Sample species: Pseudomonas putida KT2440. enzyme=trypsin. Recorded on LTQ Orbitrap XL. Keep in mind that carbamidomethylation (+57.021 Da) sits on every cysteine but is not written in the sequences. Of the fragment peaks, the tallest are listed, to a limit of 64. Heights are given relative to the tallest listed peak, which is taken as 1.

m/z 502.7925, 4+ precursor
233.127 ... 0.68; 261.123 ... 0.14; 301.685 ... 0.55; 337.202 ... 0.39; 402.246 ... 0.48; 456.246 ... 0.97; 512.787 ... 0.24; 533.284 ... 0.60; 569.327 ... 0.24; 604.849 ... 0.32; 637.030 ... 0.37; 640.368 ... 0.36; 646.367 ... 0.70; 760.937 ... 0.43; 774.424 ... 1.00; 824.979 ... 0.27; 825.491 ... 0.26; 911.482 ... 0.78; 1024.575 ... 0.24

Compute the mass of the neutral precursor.
2007.141 Da, calculated as (m/z − 1.00728) × 4.

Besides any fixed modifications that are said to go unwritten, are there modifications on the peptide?
None to report.

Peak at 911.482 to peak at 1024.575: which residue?
The two peaks differ by 113.093; this matches leucine or isoleucine (L/I), residue mass 113.084.

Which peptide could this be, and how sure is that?
VPYKGALAAIIHQLMGGLR
How sure: 99%

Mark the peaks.
- int. PY-28, 233.127
- int. PY, 261.123
- y4, 402.246
- y8^2+, 456.246
- y9^2+, 512.787
- y5, 533.284
- y10^2+, 569.327
- y11^2+, 604.849
- y18^3+, 637.030
- y12^2+, 640.368
- y6, 646.367
- y15^2+, 760.937
- y7, 774.424
- y16^2+, 824.979
- y8, 911.482
- y9, 1024.575

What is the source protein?
Inosine-5'-monophosphate dehydrogenase (guaB, Q88P22), residues 423 to 441.

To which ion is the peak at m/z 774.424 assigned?
The identity of the m/z 774.424 peak is y7: the last 7 residues (QLMGGLR), charge 1+.